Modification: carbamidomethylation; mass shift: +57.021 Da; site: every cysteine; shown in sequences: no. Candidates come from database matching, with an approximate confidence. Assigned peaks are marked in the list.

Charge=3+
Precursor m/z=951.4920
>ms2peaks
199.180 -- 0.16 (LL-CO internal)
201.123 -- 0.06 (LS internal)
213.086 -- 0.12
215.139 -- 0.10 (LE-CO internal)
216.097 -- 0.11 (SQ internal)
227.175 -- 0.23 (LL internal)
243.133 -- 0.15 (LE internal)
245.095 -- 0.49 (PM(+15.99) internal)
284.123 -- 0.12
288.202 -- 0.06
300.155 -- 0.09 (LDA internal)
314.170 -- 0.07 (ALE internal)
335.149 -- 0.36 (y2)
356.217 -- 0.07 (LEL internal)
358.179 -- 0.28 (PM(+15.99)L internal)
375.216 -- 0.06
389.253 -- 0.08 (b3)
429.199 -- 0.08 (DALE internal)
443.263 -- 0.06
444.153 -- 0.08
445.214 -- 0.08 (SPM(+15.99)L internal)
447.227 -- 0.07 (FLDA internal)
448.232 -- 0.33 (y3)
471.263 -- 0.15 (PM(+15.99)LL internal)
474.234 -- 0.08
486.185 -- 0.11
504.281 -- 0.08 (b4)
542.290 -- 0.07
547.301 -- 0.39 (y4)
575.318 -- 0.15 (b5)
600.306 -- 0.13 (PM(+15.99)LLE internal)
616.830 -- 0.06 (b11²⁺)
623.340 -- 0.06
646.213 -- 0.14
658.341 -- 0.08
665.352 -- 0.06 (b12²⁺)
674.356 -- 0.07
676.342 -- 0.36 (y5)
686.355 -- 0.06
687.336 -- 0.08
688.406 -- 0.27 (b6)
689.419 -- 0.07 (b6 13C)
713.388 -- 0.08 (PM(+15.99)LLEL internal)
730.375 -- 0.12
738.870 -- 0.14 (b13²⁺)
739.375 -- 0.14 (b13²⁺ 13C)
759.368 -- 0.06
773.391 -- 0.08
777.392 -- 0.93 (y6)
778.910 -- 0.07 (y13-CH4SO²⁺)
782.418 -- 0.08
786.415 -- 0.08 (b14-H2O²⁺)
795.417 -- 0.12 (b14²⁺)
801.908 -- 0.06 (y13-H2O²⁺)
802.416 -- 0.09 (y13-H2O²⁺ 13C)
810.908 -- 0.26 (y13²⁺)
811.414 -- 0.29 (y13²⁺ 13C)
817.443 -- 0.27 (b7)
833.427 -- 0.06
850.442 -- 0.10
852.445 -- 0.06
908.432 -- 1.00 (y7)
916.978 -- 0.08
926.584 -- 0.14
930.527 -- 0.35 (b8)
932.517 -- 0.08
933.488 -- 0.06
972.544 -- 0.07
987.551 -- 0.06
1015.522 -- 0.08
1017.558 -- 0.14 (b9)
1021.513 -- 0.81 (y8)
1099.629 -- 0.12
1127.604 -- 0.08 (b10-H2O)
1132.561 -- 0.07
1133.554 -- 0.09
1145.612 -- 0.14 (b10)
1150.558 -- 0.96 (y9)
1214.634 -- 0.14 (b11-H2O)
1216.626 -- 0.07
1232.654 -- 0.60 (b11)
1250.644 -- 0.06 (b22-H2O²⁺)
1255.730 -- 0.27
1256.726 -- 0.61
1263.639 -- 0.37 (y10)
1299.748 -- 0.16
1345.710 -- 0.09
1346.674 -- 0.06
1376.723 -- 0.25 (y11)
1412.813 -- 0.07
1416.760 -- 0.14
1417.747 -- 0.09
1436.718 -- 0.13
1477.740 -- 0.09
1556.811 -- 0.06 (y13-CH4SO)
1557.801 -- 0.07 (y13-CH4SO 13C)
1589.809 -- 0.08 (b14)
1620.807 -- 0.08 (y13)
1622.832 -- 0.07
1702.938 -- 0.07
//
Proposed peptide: KFLDALELSQSPM(+15.99)LLELMTEVLCR 99%
Modified residues: oxidation on M13; Protein: DNA-dependent protein kinase catalytic subunit (PRKDC, P78527); Residues: 1745-1768; Residues the ladder does not order: K1-L3, C23-R24

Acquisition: The sample under study is from Homo sapiens. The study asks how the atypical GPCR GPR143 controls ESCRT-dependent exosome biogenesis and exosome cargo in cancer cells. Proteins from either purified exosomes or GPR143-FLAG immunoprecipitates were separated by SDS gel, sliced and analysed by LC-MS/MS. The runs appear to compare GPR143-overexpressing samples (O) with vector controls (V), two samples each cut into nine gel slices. These spectra were measured on Q Exactive.